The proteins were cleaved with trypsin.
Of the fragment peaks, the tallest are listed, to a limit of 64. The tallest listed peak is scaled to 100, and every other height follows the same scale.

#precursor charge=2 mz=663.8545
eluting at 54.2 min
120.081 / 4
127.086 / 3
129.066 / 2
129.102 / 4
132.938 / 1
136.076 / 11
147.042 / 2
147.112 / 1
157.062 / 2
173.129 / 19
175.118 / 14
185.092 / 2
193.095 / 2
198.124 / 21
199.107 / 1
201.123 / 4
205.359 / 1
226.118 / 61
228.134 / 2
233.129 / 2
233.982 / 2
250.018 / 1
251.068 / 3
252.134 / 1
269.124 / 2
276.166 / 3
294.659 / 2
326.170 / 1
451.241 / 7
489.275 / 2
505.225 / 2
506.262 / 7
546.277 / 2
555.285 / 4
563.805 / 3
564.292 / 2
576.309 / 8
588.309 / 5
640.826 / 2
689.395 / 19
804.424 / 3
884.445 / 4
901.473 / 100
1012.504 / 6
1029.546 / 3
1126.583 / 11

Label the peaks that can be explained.
175.118 y1 +R, 276.166 y2 +T, 489.275 y4 +NV, 576.309 y5 +S, 689.395 y6 +L, 804.424 y7 +D, 901.473 y8 +P, 451.241 y8^2, 1126.583 y10 +PQ, 201.123 b2 +SL, 884.445 y8-NH3, 1012.504 y9-NH3, 555.285 y10-NH3^2, 506.262 b5-NH3, 173.129 a2, 198.124 internal PQ-CO, 226.118 internal PQ, 326.170 internal PDL

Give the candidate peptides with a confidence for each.
* SLPQPDLSNVTR (secure)